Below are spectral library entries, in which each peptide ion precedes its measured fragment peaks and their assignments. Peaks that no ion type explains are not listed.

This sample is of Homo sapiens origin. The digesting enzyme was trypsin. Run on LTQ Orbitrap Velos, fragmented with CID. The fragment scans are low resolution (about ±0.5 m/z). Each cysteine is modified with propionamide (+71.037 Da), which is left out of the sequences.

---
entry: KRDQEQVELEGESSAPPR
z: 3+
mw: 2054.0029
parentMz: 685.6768
productMz: [369.17, 440.26, 507.27, 527.27, 563.85, 614.52, 615.57, 628.59, 800.41, 808.69, 844.22, 929.54, 1042.60]
y: [35, 26, 29, 30, 40, 55, 17, 100, 47, 17, 70, 40, 18]
ion: ["y3", "y4", "b8++", "y5", "b9++", "y6", "y6 isotope", "b10++", "y8", "b14++", "b15++", "y9", "y10"]
Probability correct: 99%

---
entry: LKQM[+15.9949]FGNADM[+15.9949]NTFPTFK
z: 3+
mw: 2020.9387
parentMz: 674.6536
productMz: [492.44, 493.41, 558.99, 575.83, 594.53, 639.44, 640.51, 1021.71]
y: [100, 31, 33, 59, 24, 72, 36, 25]
ion: ["y4", "y4 isotope", "y9++", "b10-H2O++", "y10++", "y5", "y5 isotope", "b9"]
Probability correct: 99%

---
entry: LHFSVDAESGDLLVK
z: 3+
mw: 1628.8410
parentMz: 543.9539
productMz: [251.30, 366.41, 385.74, 398.28, 441.52, 450.26, 466.52, 472.46, 493.99, 584.34, 644.48, 699.64, 731.55, 732.48, 742.63, 770.44, 860.65]
y: [15, 31, 41, 15, 31, 55, 16, 20, 58, 13, 56, 34, 100, 28, 41, 19, 15]
ion: ["b2", "y7++", "b7++", "b3", "b8-H2O++", "b8++", "y9++", "y4", "b9++", "b5", "y6", "b6", "y7", "y7 isotope", "b14++", "b7", "y8"]
Probability correct: 99%